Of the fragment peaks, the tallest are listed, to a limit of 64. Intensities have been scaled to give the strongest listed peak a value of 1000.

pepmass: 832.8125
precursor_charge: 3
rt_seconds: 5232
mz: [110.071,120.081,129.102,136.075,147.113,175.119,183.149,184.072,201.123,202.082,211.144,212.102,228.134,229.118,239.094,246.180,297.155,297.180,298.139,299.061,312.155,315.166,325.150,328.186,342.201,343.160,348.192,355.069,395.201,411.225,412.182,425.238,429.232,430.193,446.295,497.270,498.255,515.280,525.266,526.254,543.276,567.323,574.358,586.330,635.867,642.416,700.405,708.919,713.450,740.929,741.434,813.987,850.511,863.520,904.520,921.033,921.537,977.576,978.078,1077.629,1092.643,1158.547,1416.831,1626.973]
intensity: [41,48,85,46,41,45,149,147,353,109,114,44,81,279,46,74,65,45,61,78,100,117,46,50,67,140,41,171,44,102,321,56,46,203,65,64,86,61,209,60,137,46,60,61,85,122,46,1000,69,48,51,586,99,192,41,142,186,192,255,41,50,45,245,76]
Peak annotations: 110.071: immonium H; 129.102: y1-H2O; 147.113: y1; 183.149: int(PI-CO); 184.072: int(NS-H2O); 201.123: a2; 202.082: int(NS); 211.144: int(PI); 212.102: int(PN); 228.134: int(LN); 229.118: b2; 246.180: y2; 312.155: int(DVP); 315.166: a3; 325.150: b3-H2O; 328.186: int(IDV); 342.201: int(LID); 343.160: b3; 412.182: b4-H2O; 425.238: int(IDVP); 429.232: int(SLID); 430.193: b4; 446.295: y4; 515.280: a5; 525.266: b5-H2O; 526.254: b5-NH3; 543.276: b5; 567.323: int(PNLK[+114.0429]); 642.416: y6; 700.405: y12-NH3²⁺; 708.919: y12²⁺; 713.450: y7; 813.987: y14²⁺; 850.511: y8; 863.520: y15²⁺; 921.033: y16²⁺; 921.537: y16²⁺ isotope; 977.576: y17²⁺; 978.078: y17²⁺ isotope; 1077.629: y19²⁺; 1092.643: y9; 1416.831: y12; 1626.973: y14
Top candidate: DLNSLIDVPIPNLK[+114.0429]HAPVSLVK, probability 0.99
Molecular formula: C113H190N30O33
Mass error: +1.8 ppm
Organism: Phaffia rhodozyma
Neutral mass: 2495.416 Da
Order taken from the database: D1-L2, P9-I10, P11-L13, P17-V18, S19-L20

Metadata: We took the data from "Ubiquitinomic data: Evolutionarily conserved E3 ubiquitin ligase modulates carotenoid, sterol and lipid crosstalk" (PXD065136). Taxonomy: Phaffia rhodozyma. The sample: strain: CBS 6938; genotype: wild type; material: cells; time: 12 h culture; extract: K-ε-GG ubiquitin remnant peptide enrichment. Digestion was done with trypsin. Instrument: Q Exactive HF-X, HCD.